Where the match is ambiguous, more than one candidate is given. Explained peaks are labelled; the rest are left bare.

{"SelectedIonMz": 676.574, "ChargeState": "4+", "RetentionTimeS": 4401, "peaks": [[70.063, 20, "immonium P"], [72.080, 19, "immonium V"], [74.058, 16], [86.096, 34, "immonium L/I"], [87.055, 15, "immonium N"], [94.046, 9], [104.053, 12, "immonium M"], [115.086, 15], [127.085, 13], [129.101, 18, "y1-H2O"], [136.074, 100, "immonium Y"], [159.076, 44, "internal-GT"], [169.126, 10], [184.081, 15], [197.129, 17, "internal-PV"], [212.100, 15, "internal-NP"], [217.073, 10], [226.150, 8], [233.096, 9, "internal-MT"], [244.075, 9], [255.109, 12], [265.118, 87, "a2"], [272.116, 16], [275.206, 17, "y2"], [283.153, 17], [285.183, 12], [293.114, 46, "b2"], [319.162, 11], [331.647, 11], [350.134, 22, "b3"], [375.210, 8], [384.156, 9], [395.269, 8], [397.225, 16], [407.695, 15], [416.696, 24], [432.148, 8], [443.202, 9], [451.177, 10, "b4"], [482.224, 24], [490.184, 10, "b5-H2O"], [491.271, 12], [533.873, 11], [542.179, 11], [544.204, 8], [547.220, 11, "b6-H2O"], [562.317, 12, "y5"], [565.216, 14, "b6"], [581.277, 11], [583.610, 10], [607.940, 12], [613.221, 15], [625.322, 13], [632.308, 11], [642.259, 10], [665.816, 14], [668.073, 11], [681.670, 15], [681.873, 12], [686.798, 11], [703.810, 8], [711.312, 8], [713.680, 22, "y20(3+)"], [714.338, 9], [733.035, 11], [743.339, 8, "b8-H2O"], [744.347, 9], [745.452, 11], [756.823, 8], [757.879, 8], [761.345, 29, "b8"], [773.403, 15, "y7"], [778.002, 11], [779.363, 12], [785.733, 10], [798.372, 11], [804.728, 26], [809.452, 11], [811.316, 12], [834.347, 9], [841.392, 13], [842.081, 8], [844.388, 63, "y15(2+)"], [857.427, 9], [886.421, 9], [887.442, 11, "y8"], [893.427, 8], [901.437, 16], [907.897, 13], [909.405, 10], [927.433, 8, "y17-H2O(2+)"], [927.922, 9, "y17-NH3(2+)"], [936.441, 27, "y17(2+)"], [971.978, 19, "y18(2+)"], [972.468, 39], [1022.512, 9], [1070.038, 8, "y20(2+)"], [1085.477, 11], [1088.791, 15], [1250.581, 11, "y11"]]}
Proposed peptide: YEGTGGPVAALGGWHMTMNPNATDKK
Estimated confidence: 0.90
Lower-ranked matches: none close
Cleavages seen: 12 of 25 | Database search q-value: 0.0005 | Protein: Extracellular solute-binding protein (rbsB-2, I3R826) | Position in protein: 379-404 | Observed mass: 2702.267 Da

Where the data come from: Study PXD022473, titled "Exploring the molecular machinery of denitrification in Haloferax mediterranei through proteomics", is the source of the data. Species sampled: Haloferax mediterranei ATCC 33500. Sample details: strain: R-4 (ATCC 33500); material: membrane fraction (detergent micelles); genotype: wild type; treatment: anaerobic with 50 mM nitrate (denitrifying); time: 6 days anaerobic incubation; medium: 20% salt water with 0.5% yeast extract; extract: Triton X-100 solubilised membrane proteins; method: reversed-phase peptide LC, positive ESI QTOF, Auto MS/MS. The protein sample was treated with trypsin for digestion. Fragmentation by CID.